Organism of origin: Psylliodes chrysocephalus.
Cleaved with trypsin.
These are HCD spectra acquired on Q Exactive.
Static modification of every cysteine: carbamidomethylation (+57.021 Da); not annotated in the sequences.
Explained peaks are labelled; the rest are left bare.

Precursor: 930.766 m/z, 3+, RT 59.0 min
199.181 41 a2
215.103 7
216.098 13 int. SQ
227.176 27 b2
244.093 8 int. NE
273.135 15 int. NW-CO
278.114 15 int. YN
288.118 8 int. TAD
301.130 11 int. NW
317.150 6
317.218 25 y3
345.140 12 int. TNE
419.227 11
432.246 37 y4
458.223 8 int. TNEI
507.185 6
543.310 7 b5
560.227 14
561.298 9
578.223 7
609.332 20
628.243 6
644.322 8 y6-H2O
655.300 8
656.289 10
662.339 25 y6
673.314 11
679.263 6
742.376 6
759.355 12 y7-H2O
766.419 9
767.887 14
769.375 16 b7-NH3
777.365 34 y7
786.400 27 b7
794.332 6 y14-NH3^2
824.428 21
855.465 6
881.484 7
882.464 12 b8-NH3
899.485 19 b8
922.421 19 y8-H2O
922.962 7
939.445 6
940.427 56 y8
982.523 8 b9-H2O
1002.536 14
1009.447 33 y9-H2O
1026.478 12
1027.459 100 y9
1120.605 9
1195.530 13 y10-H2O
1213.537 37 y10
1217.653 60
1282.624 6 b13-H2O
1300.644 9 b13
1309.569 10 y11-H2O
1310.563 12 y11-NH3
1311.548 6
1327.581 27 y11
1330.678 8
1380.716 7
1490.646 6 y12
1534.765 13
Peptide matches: {"IISQTNEITADGGYNWSYDTEN(+0.98)GIK": "99%"}
PTMs: deamidation on N22; Elemental formula: C121H180N30O46; Matched intensity: 69%; Cleavages seen: 13 of 24; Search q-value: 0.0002; Neutral mass: 2789.276 Da